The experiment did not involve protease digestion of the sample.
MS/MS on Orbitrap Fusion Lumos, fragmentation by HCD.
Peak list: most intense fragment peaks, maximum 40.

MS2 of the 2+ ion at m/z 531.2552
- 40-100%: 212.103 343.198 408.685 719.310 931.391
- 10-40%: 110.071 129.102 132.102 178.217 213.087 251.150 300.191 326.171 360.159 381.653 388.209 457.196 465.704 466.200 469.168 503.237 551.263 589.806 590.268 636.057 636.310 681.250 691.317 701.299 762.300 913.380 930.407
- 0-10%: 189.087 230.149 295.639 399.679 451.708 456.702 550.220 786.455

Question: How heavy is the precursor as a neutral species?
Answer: The neutral mass is 1060.496 Da, from (m/z − 1.00728) × 2.

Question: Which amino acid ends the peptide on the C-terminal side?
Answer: That is leucine or isoleucine (L/I).

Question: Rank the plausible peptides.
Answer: IHHDSEPNL
Posterior probability: 99%

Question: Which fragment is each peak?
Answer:
mz,ion
110.071,Imm-H
132.102,y1
212.103,internal PN
251.150,b2
295.639,b5(2+)
326.171,y3-NH3
343.198,y3
360.159,b6(2+)
388.209,b3
399.679,b7-H2O(2+)
408.685,b7(2+)
456.702,b8-H2O(2+)
457.196,b8-NH3(2+)
465.704,b8(2+)
466.200,y8-NH3(2+)
469.168,internal HDSE
503.237,b4
590.268,b5
691.317,a6
701.299,b6-H2O
719.310,b6
913.380,b8-NH3
930.407,b8
931.391,y8-NH3

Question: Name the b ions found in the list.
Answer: b2, b3, b4, b5, b6, b7 and b8.

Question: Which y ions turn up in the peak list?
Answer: y1 and y3.

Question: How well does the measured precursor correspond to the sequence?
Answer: The calculated m/z is 531.2542, so the error is +2.0 ppm.